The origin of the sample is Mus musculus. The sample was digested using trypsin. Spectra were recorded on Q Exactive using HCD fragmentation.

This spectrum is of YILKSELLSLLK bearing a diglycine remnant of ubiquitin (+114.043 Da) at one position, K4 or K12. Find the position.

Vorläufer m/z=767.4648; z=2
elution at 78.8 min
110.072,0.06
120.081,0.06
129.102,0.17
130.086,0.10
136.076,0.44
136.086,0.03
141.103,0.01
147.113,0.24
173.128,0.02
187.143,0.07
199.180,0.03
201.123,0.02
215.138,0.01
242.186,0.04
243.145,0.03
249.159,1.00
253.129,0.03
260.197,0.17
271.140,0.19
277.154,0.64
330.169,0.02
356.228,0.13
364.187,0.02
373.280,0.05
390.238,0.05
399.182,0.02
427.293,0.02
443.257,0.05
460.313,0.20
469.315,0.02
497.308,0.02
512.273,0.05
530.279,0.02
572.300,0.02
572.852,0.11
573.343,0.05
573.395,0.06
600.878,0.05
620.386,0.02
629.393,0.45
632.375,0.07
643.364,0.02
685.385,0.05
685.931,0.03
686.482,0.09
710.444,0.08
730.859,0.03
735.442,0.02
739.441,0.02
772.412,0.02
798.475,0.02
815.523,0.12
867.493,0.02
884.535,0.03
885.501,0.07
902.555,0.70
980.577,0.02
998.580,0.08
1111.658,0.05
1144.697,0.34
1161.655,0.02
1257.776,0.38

Agreement with y1 at 147.113, y4 at 460.313 and y8 at 902.555 is found for K4 but not for K12. The modification is on K4: YILK(gg)SELLSLLK.

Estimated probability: 99%
Peak annotations: y1 +K at 147.11, y2 +L at 260.20, y3 +L at 373.28, y4 +S at 460.31, y5 +L at 573.40, y6 +L at 686.48, y7 +E at 815.52, y8 +S at 902.56, y9 +K(gg) at 1144.70, y9²⁺ at 572.85, y10 +L at 1257.78, y10²⁺ at 629.39, y11²⁺ +I at 685.93, b2 +YI at 277.15, b3 +L at 390.24, b4 +K(gg) at 632.38, b9 at 1161.66, y1-H2O at 129.10, y1-NH3 at 130.09, y2-H2O at 242.19, y10-H2O²⁺ at 620.39, a2 at 249.16, int. LS-CO at 173.13, int. LS at 201.12, int. LK(gg) at 356.23, int. LLSL at 427.29, int. ILK(gg) at 469.32, int. LK(gg)SE at 572.30, immonium Y at 136.08